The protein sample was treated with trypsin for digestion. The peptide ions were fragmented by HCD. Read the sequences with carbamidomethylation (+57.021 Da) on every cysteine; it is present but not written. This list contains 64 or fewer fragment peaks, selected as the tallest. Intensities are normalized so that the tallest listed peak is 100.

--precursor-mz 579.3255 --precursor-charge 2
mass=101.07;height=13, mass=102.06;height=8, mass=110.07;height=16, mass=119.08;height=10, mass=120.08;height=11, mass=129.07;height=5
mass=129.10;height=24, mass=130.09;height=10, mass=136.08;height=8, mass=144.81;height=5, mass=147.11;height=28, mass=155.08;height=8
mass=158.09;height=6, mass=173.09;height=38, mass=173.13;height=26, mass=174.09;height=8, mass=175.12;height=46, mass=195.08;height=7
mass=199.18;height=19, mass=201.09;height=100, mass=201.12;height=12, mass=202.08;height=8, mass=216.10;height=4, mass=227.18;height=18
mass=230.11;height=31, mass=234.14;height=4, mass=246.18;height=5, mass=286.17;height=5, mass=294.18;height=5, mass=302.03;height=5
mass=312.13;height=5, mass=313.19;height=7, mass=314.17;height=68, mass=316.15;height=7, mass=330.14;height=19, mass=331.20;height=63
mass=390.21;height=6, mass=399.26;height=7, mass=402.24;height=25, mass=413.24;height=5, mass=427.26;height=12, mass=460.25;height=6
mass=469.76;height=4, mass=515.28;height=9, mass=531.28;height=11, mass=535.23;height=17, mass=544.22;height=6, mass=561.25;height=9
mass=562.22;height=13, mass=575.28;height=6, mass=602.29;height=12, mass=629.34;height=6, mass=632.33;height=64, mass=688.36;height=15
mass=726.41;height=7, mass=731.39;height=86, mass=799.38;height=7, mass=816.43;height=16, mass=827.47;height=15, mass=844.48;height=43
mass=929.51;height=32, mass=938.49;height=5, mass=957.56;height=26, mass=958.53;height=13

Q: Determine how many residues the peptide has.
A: It has 11 residues.

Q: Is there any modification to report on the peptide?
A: No, there is none to report.

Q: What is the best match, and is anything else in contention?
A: AELLVTEAPSK
Est. probability: 0.99

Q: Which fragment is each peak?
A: y1 = 147.11 | y2 = 234.14 | y3 = 331.20 | y4 = 402.24 | y5 = 531.28 | y6 = 632.33 | y7 = 731.39 | y8 = 844.48 | y9 = 957.56 | b2 = 201.09 | b3 = 314.17 | b4 = 427.26 | y1-H2O = 129.10 | y1-NH3 = 130.09 | y3-H2O = 313.19 | a2 = 173.09 | a3 = 286.17 | a4 = 399.26 | internal LL-CO = 199.18 | internal LL = 227.18 | immonium E = 102.06

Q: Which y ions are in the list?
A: y1, y2, y3, y4, y5, y6, y7, y8 and y9.

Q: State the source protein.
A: Basement membrane-specific heparan sulfate proteoglycan core protein (HSPG2, P98160), residues 1759 to 1769.

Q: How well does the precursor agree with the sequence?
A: The m/z calculates to 579.3243, so the error is +2.2 ppm.